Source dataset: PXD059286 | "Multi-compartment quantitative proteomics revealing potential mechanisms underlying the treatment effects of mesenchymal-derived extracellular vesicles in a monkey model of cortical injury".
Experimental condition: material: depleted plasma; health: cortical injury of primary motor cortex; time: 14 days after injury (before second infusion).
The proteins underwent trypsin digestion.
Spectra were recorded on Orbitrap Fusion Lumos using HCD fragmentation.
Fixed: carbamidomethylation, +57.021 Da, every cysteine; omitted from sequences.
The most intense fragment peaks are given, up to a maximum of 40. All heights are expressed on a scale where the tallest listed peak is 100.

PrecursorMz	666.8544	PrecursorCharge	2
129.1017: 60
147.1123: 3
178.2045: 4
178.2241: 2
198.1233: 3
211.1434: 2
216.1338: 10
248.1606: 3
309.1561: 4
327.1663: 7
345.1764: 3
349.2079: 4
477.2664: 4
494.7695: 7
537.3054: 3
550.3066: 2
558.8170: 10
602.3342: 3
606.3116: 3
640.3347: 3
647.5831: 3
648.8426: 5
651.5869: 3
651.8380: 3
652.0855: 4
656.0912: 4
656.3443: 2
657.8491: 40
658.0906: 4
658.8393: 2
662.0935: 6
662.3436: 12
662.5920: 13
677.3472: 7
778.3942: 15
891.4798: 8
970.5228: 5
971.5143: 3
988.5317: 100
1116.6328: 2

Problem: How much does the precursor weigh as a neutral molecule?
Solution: 1331.694 Da, the result of (m/z minus 1.00728) times 2.

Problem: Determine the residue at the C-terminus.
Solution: K, lysine.

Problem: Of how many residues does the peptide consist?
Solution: Residues: 12.

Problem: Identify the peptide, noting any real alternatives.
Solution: ESKPLTAEQTTK
How sure: 99%

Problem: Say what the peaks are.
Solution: y1-H2O (129.1017) | y1 (147.1123) | int(SK-H2O) (198.1233) | int(PL) (211.1434) | int(SK) (216.1338) | y2 (248.1606) | b3-H2O (327.1663) | b3 (345.1764) | y3 (349.2079) | y4 (477.2664) | y9(2+) (494.7695) | b5-H2O (537.3054) | y10-NH3(2+) (550.3066) | y10(2+) (558.8170) | y11(2+) (602.3342) | y5 (606.3116) | int(PLTAEQ) (640.3347) | precursor-H2O(2+) (657.8491) | y6 (677.3472) | y7 (778.3942) | y8 (891.4798) | y9-H2O (970.5228) | y9-NH3 (971.5143) | y9 (988.5317) | y10 (1116.6328)

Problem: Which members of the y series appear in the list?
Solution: y1, y2, y3, y4, y5, y6, y7, y8, y9, y10 and y11.

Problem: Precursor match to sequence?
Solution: Error +0.7 ppm vs. calculated m/z 666.8539.